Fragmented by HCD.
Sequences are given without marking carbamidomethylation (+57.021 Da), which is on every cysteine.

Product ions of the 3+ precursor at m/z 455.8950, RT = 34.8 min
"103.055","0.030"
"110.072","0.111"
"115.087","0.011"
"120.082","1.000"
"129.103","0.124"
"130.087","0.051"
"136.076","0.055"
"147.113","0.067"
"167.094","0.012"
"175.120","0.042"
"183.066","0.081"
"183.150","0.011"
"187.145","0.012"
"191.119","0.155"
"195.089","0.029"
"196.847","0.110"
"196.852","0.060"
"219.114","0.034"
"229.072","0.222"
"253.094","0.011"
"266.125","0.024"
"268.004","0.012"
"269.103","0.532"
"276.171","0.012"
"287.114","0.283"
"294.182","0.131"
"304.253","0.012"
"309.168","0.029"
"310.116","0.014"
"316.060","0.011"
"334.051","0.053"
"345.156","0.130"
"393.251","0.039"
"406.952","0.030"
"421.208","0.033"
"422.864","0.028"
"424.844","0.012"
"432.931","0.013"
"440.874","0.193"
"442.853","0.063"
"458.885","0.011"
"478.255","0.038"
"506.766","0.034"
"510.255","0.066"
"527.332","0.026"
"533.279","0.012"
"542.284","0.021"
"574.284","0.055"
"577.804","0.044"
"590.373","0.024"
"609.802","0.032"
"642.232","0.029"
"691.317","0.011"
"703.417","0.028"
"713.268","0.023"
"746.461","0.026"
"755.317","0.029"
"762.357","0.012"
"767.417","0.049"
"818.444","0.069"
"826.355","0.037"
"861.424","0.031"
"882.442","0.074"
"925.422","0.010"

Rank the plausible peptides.
  FAAGHDGGM[Oxidation]IVFK 99%

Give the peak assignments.
110.072 [imm(H)], 120.082 [imm(F)], 129.103 [y1-H2O+], 130.087 [y1-NH3+], 147.113 [y1+], 191.119 [a2+], 219.114 [b2+], 266.125 [AGH internal], 276.171 [y2-H2O+], 294.182 [y2+], 310.116 [GHD internal], 393.251 [y3+], 478.255 [y9-CH4SO++], 510.255 [y9++], 542.284 [y11-CH4SO++], 574.284 [y11++], 577.804 [y12-CH4SO++], 609.802 [y12++], 703.417 [y7-CH4SO+], 767.417 [y7+], 818.444 [y8-CH4SO+], 882.442 [y8+]

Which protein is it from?
Coatomer subunit alpha (COPA, P53621), residues 306 to 318.

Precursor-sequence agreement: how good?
+6.2 ppm, based on a calculated m/z of 455.8922.

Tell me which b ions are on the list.
b2.

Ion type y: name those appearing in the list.
y1, y2, y3, y7, y8, y9, y11 and y12.